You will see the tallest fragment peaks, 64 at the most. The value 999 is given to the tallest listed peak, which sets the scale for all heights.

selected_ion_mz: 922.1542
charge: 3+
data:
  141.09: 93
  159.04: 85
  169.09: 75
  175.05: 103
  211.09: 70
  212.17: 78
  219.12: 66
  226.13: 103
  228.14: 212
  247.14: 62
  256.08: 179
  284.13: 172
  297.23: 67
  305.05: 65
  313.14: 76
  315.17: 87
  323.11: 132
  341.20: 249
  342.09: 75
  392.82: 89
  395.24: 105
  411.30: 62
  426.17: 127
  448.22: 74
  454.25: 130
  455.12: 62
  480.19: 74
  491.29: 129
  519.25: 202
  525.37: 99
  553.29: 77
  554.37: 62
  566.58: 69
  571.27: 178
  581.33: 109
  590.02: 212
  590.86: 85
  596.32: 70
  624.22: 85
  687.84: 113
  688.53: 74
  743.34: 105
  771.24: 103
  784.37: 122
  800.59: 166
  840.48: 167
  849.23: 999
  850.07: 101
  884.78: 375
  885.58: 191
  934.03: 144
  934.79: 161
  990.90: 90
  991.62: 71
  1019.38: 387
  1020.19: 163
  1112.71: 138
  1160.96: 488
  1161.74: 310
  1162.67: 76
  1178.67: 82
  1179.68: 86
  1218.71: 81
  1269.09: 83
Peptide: LNSEPWGLVAPPQ[Deamidated]PVPPAEGRPGLER
Chance of being right: 0.65
Lower-ranked matches: LNSEPWGLVAPPQPVPPAEGRPGLER selected as M+1 (0.10)
A deamidated peptide is hard to tell from a heavier isotope of the unmodified one.
Neutral mass: 2763.441 Da
Annotation for the first candidate: 159.04 is imm(W), 175.05 is y1, 211.09 is b2-NH3, 228.14 is b2, 297.23 is b3-H2O, 315.17 is b3, 392.82 is y7(2+) or b7(2+), 426.17 is b4-H2O, 553.29 is y5-H2O, 571.27 is y5, 590.02 is y11(2+), 687.84 is y13(2+), 743.34 is y14-H2O(2+), 784.37 is y7 or b7, 840.48 is y16-H2O(2+) or y24-H2O(3+), 849.23 is y16(2+), 884.78 is y25(3+) or y17(2+), 934.79 is y18(2+), 990.90 is b19(2+) or y19(2+), 1019.38 is b20(2+) or y20(2+), 1112.71 is y21(2+), 1160.96 is y22(2+), 1178.67 is y11, 1269.09 is y24(2+)

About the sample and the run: Taxon: Rattus norvegicus. Sample conditions: material: cortical neuron lysate; time: 7 days in vitro; extract: GST-14-3-3 epsilon pull-down. Proteolysis was carried out with trypsin. Source instrument: Orbitrap Fusion. Fragment masses are of low resolution, good to about 0.5 m/z.